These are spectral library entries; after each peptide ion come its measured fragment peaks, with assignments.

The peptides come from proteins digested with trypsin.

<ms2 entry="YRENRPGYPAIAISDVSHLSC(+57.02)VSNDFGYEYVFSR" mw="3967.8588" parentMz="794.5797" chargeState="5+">
<ms2>
<peak mz="293.112" intensity="76" label="internal-YE"/>
<peak mz="330.060" intensity="134"/>
<peak mz="348.072" intensity="62"/>
<peak mz="392.191" intensity="54" label="y3-NH3+"/>
<peak mz="409.219" intensity="349" label="y3+"/>
<peak mz="410.026" intensity="82"/>
<peak mz="417.081" intensity="55"/>
<peak mz="428.037" intensity="410"/>
<peak mz="508.002" intensity="261"/>
<peak mz="508.288" intensity="357" label="y4+"/>
<peak mz="518.753" intensity="33" label="b8++"/>
<peak mz="645.337" intensity="69"/>
<peak mz="659.337" intensity="147" label="b11++"/>
<peak mz="671.350" intensity="881" label="y5+"/>
<peak mz="701.840" intensity="76"/>
<peak mz="766.053" intensity="48"/>
<peak mz="766.390" intensity="95"/>
<peak mz="782.397" intensity="29"/>
<peak mz="783.394" intensity="33"/>
<peak mz="796.399" intensity="186"/>
<peak mz="800.394" intensity="793" label="y6+"/>
<peak mz="820.417" intensity="30"/>
<peak mz="852.758" intensity="99"/>
<peak mz="929.105" intensity="98"/>
<peak mz="934.788" intensity="244" label="b25+++"/>
<peak mz="946.473" intensity="120"/>
<peak mz="963.457" intensity="312" label="y7+"/>
<peak mz="977.457" intensity="46"/>
<peak mz="997.130" intensity="45"/>
<peak mz="997.481" intensity="75"/>
<peak mz="997.800" intensity="30"/>
<peak mz="1002.812" intensity="79" label="b27+++"/>
<peak mz="1020.479" intensity="979" label="y8+"/>
<peak mz="1079.500" intensity="478"/>
<peak mz="1105.056" intensity="40" label="b20-H2O++"/>
<peak mz="1167.540" intensity="98" label="y9+"/>
<peak mz="1168.562" intensity="36"/>
<peak mz="1204.587" intensity="140" label="b10+"/>
<peak mz="1282.567" intensity="35" label="y10+"/>
<peak mz="1360.722" intensity="30"/>
<peak mz="1388.706" intensity="506" label="b12+"/>
<peak mz="1501.793" intensity="171" label="b13+"/>
<peak mz="1703.849" intensity="999" label="b15+"/>
<peak mz="1802.925" intensity="165" label="b16+"/>
<peak mz="1871.941" intensity="545" label="b17-H2O+"/>
<peak mz="1889.955" intensity="454" label="b17+"/>
<peak mz="1999.013" intensity="133" label="a18+"/>
<peak mz="2008.995" intensity="203" label="b18-H2O+"/>
<peak mz="2027.013" intensity="615" label="b18+"/>
<peak mz="2112.088" intensity="75" label="a19+"/>
<peak mz="2140.092" intensity="399" label="b19+"/>
<peak mz="2209.111" intensity="281" label="b20-H2O+"/>
<peak mz="2227.127" intensity="550" label="b20+"/>
<peak mz="2278.135" intensity="362"/>
<peak mz="2341.146" intensity="42"/>
<peak mz="2359.148" intensity="214"/>
<peak mz="2369.152" intensity="438" label="b21-H2O+"/>
<peak mz="2395.210" intensity="207"/>
<peak mz="2486.240" intensity="153" label="b22+"/>
<peak mz="2573.250" intensity="48" label="b23+"/>
<peak mz="2687.291" intensity="56" label="b24+"/>
<peak mz="2786.313" intensity="128"/>
<peak mz="2803.327" intensity="757"/>
<peak mz="3007.408" intensity="192"/>
</ms2>
</ms2>
Probability: 0.99

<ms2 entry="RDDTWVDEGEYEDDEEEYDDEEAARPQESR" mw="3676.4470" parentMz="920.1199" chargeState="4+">
<ms2>
<peak mz="262.126" intensity="37"/>
<peak mz="262.150" intensity="358" label="y2+"/>
<peak mz="265.119" intensity="31" label="internal-EY-CO"/>
<peak mz="293.111" intensity="126" label="internal-EY"/>
<peak mz="293.926" intensity="45"/>
<peak mz="303.438" intensity="31"/>
<peak mz="312.049" intensity="80"/>
<peak mz="330.060" intensity="287"/>
<peak mz="360.101" intensity="67" label="internal-EDD"/>
<peak mz="387.163" intensity="144" label="b3+"/>
<peak mz="408.139" intensity="43" label="internal-YED"/>
<peak mz="410.026" intensity="65"/>
<peak mz="428.034" intensity="382"/>
<peak mz="488.210" intensity="82" label="b4+"/>
<peak mz="508.002" intensity="65"/>
<peak mz="532.203" intensity="40"/>
<peak mz="586.789" intensity="183" label="y10++"/>
<peak mz="616.305" intensity="329" label="y5+"/>
<peak mz="644.296" intensity="91" label="y11++"/>
<peak mz="646.297" intensity="124" label="a5+"/>
<peak mz="674.291" intensity="380" label="b5+"/>
<peak mz="702.305" intensity="49"/>
<peak mz="744.836" intensity="42"/>
<peak mz="745.368" intensity="226" label="a6+"/>
<peak mz="769.357" intensity="46"/>
<peak mz="773.354" intensity="603" label="b6+"/>
<peak mz="847.872" intensity="53" label="y14++"/>
<peak mz="848.360" intensity="100"/>
<peak mz="888.385" intensity="843" label="b7+"/>
<peak mz="1010.985" intensity="52"/>
<peak mz="1017.430" intensity="284" label="b8+"/>
<peak mz="1026.430" intensity="49"/>
<peak mz="1035.435" intensity="85"/>
<peak mz="1054.927" intensity="48"/>
<peak mz="1074.446" intensity="298" label="b9+"/>
<peak mz="1147.958" intensity="103"/>
<peak mz="1156.952" intensity="158"/>
<peak mz="1203.491" intensity="999" label="b10+"/>
<peak mz="1237.991" intensity="221" label="y20++"/>
<peak mz="1565.692" intensity="308" label="y13+"/>
<peak mz="1952.814" intensity="245" label="y16+"/>
<peak mz="2067.836" intensity="274" label="y17+"/>
<peak mz="2181.108" intensity="58"/>
<peak mz="2182.866" intensity="576" label="y18+"/>
</ms2>
</ms2>
Probability: 0.99

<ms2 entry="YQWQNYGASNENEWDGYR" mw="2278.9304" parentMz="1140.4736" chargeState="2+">
<ms2>
<peak mz="158.093" intensity="14" label="y1-NH3+"/>
<peak mz="159.059" intensity="13"/>
<peak mz="159.081" intensity="14"/>
<peak mz="159.092" intensity="228" label="W immonium"/>
<peak mz="162.617" intensity="12"/>
<peak mz="170.060" intensity="102"/>
<peak mz="173.502" intensity="12"/>
<peak mz="175.119" intensity="200" label="y1+"/>
<peak mz="181.061" intensity="26"/>
<peak mz="181.097" intensity="167"/>
<peak mz="187.087" intensity="27"/>
<peak mz="204.113" intensity="31"/>
<peak mz="225.098" intensity="22"/>
<peak mz="226.084" intensity="25"/>
<peak mz="226.119" intensity="20"/>
<peak mz="233.090" intensity="32"/>
<peak mz="243.110" intensity="55" label="internal-QN"/>
<peak mz="270.124" intensity="31"/>
<peak mz="275.103" intensity="107" label="b2-NH3+"/>
<peak mz="278.113" intensity="42" label="internal-NY"/>
<peak mz="292.099" intensity="13"/>
<peak mz="292.129" intensity="585" label="b2+"/>
<peak mz="293.097" intensity="18"/>
<peak mz="297.133" intensity="16"/>
<peak mz="298.118" intensity="222"/>
<peak mz="312.049" intensity="145"/>
<peak mz="315.144" intensity="147" label="internal-QW"/>
<peak mz="330.059" intensity="203"/>
<peak mz="344.125" intensity="51"/>
<peak mz="361.150" intensity="24"/>
<peak mz="389.145" intensity="44"/>
<peak mz="395.204" intensity="999" label="y3+"/>
<peak mz="406.171" intensity="28" label="internal-QNY"/>
<peak mz="412.162" intensity="34"/>
<peak mz="428.038" intensity="162"/>
<peak mz="429.186" intensity="96" label="internal-WQN"/>
<peak mz="433.188" intensity="20"/>
<peak mz="478.211" intensity="73" label="b3+"/>
<peak mz="490.431" intensity="23"/>
<peak mz="508.007" intensity="27"/>
<peak mz="510.228" intensity="133" label="y4+"/>
<peak mz="592.254" intensity="22" label="internal-WQNY"/>
<peak mz="696.310" intensity="144" label="y5+"/>
<peak mz="703.275" intensity="28" label="b5-NH3+"/>
<peak mz="825.359" intensity="42" label="y6+"/>
<peak mz="939.398" intensity="161" label="y7+"/>
<peak mz="1050.423" intensity="26" label="y8-H2O+"/>
<peak mz="1182.490" intensity="99" label="y9+"/>
<peak mz="1269.514" intensity="380" label="y10+"/>
<peak mz="1340.552" intensity="81" label="y11+"/>
<peak mz="1380.524" intensity="30"/>
<peak mz="1397.575" intensity="423" label="y12+"/>
<peak mz="1474.668" intensity="30"/>
<peak mz="1538.041" intensity="27"/>
<peak mz="1560.620" intensity="164" label="y13+"/>
<peak mz="1561.642" intensity="140"/>
<peak mz="1658.676" intensity="27"/>
<peak mz="1674.687" intensity="287" label="y14+"/>
<peak mz="1785.709" intensity="66" label="y15-NH3+"/>
</ms2>
</ms2>
Probability: 0.99